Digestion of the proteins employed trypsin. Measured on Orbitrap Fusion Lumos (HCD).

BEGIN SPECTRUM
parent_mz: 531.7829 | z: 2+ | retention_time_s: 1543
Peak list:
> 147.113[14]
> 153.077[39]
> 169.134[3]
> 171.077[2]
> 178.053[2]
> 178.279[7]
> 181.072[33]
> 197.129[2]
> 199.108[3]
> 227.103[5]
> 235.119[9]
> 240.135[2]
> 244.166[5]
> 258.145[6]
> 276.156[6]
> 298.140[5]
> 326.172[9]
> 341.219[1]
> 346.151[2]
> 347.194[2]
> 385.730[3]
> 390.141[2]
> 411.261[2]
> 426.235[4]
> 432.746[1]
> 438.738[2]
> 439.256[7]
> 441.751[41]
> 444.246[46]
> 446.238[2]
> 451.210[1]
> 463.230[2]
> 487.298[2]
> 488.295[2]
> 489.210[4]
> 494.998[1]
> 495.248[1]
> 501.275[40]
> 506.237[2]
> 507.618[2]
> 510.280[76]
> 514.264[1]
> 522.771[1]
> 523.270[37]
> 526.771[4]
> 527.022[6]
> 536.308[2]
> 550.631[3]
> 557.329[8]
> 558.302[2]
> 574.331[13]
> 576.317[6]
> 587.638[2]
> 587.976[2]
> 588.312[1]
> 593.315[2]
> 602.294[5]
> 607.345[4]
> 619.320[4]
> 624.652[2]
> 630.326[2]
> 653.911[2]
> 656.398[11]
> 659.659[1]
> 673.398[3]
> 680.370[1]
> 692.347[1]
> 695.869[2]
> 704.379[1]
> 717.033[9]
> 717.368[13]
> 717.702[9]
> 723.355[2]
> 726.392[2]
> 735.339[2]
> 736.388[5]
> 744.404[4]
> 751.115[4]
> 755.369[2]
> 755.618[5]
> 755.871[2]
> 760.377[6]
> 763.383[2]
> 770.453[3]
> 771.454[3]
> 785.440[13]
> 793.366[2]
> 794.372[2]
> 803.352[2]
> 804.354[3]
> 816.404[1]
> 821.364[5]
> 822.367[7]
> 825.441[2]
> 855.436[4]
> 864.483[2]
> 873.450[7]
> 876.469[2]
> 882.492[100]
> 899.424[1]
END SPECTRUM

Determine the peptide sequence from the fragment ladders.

The neutral mass is 1061.551 Da for the 2+ precursor at m/z 531.7829.

y-ion ladder, read starting at the C-terminus, from H2O plus a proton (19.018):
y1 147.113: +128.095 = K
y2 276.156: +129.043 = E
y3 347.194: +71.038 = A
y4 444.246: +97.052 = P
y5 557.329: +113.083 = L/I
y6 656.398: +99.069 = V
y7 785.440: +129.042 = E
y8 882.492: +97.052 = P
Going from the last y ion to the whole peptide (MH+): 180.07 = H with the terminal +43.01

b series, N-terminal residue first, counted from a proton (1.007):
b1 181.072: +180.065 = H with the terminal +43.01
b? 506.237: +325.165 = a gap of unknown composition
b? 619.320: +113.083 = L/I

Sequence matched: [+43.0058]-HPEVLPAEK (theoretical mass 1061.551 Da). The mass differences alone cannot distinguish L from I.

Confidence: 0.90
Fragment matches:
882.492 → y8
444.246 → y4
441.751 → y8^2
153.077 → a1
523.270 → parent-NH3^2
181.072 → b1
147.113 → y1
785.440 → y7
656.398 → y6
326.172 → int. PEV
557.329 → y5
439.256 → int. PEVL
258.145 → y2-H2O
276.156 → y2
227.103 → int. PE
298.140 → int. PAE
619.320 → b5
607.345 → int. PEVLPA
426.235 → y4-H2O
199.108 → int. PE-CO
347.194 → y3
864.483 → y8-H2O
506.237 → b4
536.308 → int. PEVLP
432.746 → y8-H2O^2